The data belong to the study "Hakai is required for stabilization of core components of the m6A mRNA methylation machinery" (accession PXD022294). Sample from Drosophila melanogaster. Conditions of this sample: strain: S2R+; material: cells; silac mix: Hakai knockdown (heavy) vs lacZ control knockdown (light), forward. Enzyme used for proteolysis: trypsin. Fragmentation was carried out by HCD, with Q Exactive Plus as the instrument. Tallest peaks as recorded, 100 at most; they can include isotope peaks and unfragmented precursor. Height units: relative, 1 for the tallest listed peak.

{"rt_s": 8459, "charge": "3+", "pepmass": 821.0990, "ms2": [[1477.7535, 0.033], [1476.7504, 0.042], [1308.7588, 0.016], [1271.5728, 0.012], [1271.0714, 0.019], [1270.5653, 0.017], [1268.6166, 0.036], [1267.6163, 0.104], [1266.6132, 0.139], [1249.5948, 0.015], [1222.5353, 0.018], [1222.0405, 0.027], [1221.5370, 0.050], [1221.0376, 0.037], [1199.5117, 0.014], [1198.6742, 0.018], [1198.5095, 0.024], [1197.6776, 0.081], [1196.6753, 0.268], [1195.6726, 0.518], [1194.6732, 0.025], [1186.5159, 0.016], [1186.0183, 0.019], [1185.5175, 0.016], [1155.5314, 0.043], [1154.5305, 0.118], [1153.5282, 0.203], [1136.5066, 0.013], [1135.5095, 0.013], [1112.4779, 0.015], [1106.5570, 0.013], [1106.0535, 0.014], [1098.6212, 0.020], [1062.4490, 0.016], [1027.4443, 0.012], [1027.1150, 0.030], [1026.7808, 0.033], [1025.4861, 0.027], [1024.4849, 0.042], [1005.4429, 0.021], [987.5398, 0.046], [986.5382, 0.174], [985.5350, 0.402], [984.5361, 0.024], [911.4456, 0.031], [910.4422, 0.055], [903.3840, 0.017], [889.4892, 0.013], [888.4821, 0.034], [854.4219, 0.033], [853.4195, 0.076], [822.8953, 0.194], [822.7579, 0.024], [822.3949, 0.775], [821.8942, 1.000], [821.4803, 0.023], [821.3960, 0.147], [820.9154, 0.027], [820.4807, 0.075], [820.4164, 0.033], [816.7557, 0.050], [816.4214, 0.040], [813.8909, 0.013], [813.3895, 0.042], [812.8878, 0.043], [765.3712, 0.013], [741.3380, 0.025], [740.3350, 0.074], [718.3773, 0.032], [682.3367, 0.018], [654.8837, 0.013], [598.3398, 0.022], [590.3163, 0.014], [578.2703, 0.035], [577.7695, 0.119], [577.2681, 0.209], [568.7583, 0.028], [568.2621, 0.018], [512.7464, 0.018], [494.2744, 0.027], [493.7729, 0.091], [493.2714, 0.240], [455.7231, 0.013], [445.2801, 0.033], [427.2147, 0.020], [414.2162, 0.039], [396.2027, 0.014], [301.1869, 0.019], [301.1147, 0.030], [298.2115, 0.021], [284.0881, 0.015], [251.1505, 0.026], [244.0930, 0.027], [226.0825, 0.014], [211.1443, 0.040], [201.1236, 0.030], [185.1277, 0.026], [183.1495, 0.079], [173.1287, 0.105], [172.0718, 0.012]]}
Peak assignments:
- 185.1277: y1+
- 298.2115: y2+
- 590.3163: y4+
- 718.3773: y5+
- 888.4821: y7+
- 985.5350: y8+
- 493.2714: y8++
- 1098.6212: y9+
- 1195.6726: y10+
- 598.3398: y10++
- 1308.7588: y11+
- 654.8837: y11++
- 251.1505: b2+
- 414.2162: b3+
- 740.3350: b6+
- 853.4195: b7+
- 427.2147: b7++
- 910.4422: b8+
- 455.7231: b8++
- 1024.4849: b9+
- 512.7464: b9++
- 1153.5282: b10+
- 577.2681: b10++
- 1266.6132: b11+
- 682.3367: b12++
- 1476.7504: b13+
- 396.2027: b3-H2O+
- 1135.5095: b10-H2O+
- 568.2621: b10-H2O++
- 568.7583: b10-NH3++
- 1249.5948: b11-NH3+
- 172.0718: int(GN)
- 183.1495: int(LP-CO)
- 211.1443: int(LP)
- 226.0825: int(NE-H2O)
- 244.0930: int(NE)
- 301.1147: int(GNE)
- 493.7729: y8++ iso1
- 494.2744: y8++ iso2
- 577.7695: b10++ iso1
- 578.2703: b10++ iso2
- 741.3380: b6+ iso1
- 854.4219: b7+ iso1
- 889.4892: y7+ iso1
- 911.4456: b8+ iso1
- 986.5382: y8+ iso1
- 987.5398: y8+ iso2
- 1025.4861: b9+ iso1
- 1136.5066: b10-H2O+ iso1
- 1154.5305: b10+ iso1
- 1155.5314: b10+ iso2
- 1196.6753: y10+ iso1
- 1197.6776: y10+ iso2
- 1198.6742: y10+ iso3
- 1267.6163: b11+ iso1
- 1268.6166: b11+ iso2
- 1477.7535: b13+ iso1
Proposed peptide: HLYPNDLGNELPIPGIQYELR[+10.0083], secure, 99%
Modifications: a heavy SILAC label on R21
Formula: C106[13C]6H171N25[15N]4O33
Calculated mass: 2460.2677 Da
Backbone bonds with an ion: 15 of 20
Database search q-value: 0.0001
Protein: THO complex subunit 5 (thoc5, Q9W1F4)
Residues: 339-359
Species: Drosophila melanogaster
Precursor neutral mass: 2460.275 Da